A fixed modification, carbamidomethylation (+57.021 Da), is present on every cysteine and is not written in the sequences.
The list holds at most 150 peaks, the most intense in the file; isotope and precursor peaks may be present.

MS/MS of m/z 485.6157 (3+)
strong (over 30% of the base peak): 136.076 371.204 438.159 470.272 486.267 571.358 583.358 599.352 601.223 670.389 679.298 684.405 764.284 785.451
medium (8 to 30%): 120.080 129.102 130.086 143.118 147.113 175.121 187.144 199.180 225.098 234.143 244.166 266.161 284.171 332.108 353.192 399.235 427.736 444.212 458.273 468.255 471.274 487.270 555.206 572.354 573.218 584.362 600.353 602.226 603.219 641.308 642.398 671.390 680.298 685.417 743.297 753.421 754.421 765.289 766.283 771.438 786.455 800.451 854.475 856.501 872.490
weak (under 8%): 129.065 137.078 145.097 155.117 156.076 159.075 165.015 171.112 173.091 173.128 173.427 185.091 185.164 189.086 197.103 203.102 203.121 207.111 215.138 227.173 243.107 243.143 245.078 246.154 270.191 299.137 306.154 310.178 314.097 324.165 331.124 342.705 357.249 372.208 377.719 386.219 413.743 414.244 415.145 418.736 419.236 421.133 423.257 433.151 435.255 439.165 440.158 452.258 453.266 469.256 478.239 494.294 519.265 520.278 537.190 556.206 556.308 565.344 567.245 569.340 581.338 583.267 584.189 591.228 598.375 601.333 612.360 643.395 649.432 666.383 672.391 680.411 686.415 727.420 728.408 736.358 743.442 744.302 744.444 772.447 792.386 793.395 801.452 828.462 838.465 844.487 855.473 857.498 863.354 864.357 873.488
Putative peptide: RLESIATTLVSHK (confident, 99%)
Modified residues: none
Molecular formula: C63H111N19O20
Intensity explained: 40%
Backbone bonds with an ion: 10 of 12
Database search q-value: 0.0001
Order not fixed by the main ion series: R1-L2, S4-I5
Ion assignments: 129.102 (y1-H2O) | 130.086 (y1-NH3) | 147.113 (y1) | 266.161 (y2-H2O) | 270.191 (b2) | 284.171 (y2) | 306.154 (VSH-H2O internal) | 324.165 (VSH internal) | 342.705 (y6++) | 353.192 (y3-H2O) | 371.204 (y3) | 372.208 (y3 isotope) | 386.219 (b7++) | 399.235 (b3) | 427.736 (b8-H2O++) | 452.258 (y4-H2O) | 453.266 (y4-H2O isotope) | 468.255 (b4-H2O) | 469.256 (b4-H2O isotope) | 470.272 (y4) | 471.274 (y4 isotope) | 565.344 (y5-H2O) | 571.358 (a5) | 581.338 (b5-H2O) | 583.358 (y5) | 584.362 (y5 isotope) | 599.352 (b5) | 600.353 (b5 isotope) | 670.389 (b6) | 671.390 (b6 isotope) | 672.391 (b6 2nd isotope) | 684.405 (y6) | 743.442 (a7) | 744.444 (a7 isotope) | 753.421 (b7-H2O) | 754.421 (b7-H2O isotope) | 771.438 (b7) | 772.447 (b7 isotope) | 785.451 (y7) | 786.455 (y7 isotope) | 844.487 (a8) | 854.475 (b8-H2O) | 855.473 (b8-H2O isotope) | 872.490 (b8) | 873.488 (b8 isotope)

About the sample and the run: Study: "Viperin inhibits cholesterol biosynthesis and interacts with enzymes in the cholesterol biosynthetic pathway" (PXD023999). Sampled organism(s): Homo sapiens. The sample: strain: HEK293T; material: cells; genotype: 3x-FLAG empty vector; treatment: anti-FLAG pull-down; extract: anti-FLAG immunoprecipitation. Peptides were produced with trypsin as the protease. Instrument: Orbitrap Fusion (fragmentation by HCD).